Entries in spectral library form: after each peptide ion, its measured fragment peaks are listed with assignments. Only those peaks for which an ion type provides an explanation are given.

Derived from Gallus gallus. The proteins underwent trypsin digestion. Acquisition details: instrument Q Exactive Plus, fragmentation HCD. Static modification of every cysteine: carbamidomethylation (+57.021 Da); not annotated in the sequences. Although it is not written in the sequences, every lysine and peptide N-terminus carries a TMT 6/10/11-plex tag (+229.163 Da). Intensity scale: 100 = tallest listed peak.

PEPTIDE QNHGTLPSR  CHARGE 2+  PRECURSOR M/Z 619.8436
(110.071,20) <immonium H>
(158.093,18) <y1-NH3>
(175.120,99) <y1>
(185.092,26) <internal PS>
(230.170,99) <tag ion>
(245.123,22) <y2-NH3>
(330.234,34) <a1>
(333.681,25) <b4++>
(342.177,100) <y3-NH3>
(358.228,48) <b1>
(359.204,50) <y3>
(375.200,40) <b5-H2O++>
(384.205,22) <b5++>
(472.277,48) <b2>
(581.324,20) <a3>
(609.338,21) <b3>
(610.836,63) <precursor-H2O++>
(630.354,39) <y6>
(666.353,23) <b4>
(739.410,17) <a5>
(749.390,25) <b5-H2O>
(767.412,82) <b5>
(852.487,26) <a6>
(863.451,16) <b6-NH3>
(880.481,53) <b6>
(881.471,74) <y8>
(1046.554,14) <b8-H2O>
P(correct): 0.99

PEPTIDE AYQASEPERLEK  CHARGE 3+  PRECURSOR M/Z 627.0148
(136.075,13) <immonium Y>
(230.169,96) <tag ion>
(273.213,24) <a1>
(301.207,69) <b1>
(376.273,30) <y1>
(387.754,20) <y4++>
(500.803,100) <y6++>
(505.316,13) <y2>
(592.328,33) <b3>
(618.404,22) <y3>
(644.348,14) <y9++>
(750.396,15) <b5>
(789.908,14) <y11++>
(879.435,44) <b6>
(983.559,15) <y6-NH3>
P(correct): 0.99

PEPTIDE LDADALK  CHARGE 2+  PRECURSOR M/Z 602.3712
(230.170,100) <tag ion>
(315.260,13) <a1>
(343.253,16) <b1>
(376.274,33) <y1>
(458.281,73) <b2>
(489.358,35) <y2>
(715.381,30) <b5>
(729.439,10) <y5-NH3>
(746.458,28) <y5>
(828.463,20) <b6>
(861.487,25) <y6>
P(correct): 0.90